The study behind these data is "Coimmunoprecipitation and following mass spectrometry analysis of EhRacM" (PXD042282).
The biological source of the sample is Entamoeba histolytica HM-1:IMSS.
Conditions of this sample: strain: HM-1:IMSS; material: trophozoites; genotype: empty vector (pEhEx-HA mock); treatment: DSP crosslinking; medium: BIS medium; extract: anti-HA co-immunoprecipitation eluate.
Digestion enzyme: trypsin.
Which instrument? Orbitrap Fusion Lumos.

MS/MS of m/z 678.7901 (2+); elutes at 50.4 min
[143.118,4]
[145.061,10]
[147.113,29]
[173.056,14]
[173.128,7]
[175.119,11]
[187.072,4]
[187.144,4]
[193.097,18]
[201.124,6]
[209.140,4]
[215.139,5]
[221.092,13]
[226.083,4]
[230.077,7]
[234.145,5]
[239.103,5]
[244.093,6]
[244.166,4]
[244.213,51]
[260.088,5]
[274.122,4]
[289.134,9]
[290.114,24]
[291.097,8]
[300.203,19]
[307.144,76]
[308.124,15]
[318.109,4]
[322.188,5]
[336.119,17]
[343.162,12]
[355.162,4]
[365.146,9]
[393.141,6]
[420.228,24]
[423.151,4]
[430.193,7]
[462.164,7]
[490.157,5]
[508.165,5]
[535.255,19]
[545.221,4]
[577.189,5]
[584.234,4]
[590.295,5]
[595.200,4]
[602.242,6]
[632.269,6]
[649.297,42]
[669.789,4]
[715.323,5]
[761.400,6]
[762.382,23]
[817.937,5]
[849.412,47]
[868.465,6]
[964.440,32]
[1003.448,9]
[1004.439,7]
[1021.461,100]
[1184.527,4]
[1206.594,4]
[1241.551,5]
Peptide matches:
1) N(deam)GYGDSINDIC(cam)K	99%
Modifications: deamidation on N1 and carbamidomethylation on C11
Calculated monoisotopic mass: 1355.5663 Da
Matched intensity: 76%
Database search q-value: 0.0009
Organism: Entamoeba histolytica
Observed mass: 1355.566 Da
Identified fragments:
| m/z | ion |
|---|---|
| 1021.461 | y9 |
| 307.144 | y2 |
| 849.412 | y7 |
| 649.297 | y5 |
| 964.440 | y8 |
| 147.113 | y1 |
| 290.114 | y2-NH3 |
| 420.228 | y3 |
| 762.382 | y6 |
| 535.255 | y4 |
| 193.097 | internal GY-CO |
| 336.119 | b3 |
| 308.124 | a3 |
| 173.056 | b2 |
| 221.092 | internal GY |
| 343.162 | internal IND |
| 145.061 | a2 |
| 365.146 | a4 |
| 1003.448 | y9-H2O |
| 289.134 | y2-H2O |
| 430.193 | internal DSIN |
| 230.077 | internal ND |
| 1004.439 | y9-NH3 |
| 173.128 | internal SI-CO |
| 393.141 | b4 |
| 201.124 | internal SI |
| 632.269 | y5-NH3 |
| 508.165 | b5 |
| 490.157 | b5-H2O |
| 260.088 | internal GDS |
| 1241.551 | y11 |
| 577.189 | b6-H2O |
| 274.122 | internal IC(cam) |
| 1184.527 | y10 |
| 318.109 | b3-H2O |
| 423.151 | internal YGDS |
| 595.200 | b6 |
| 669.789 | precursor-H2O++ |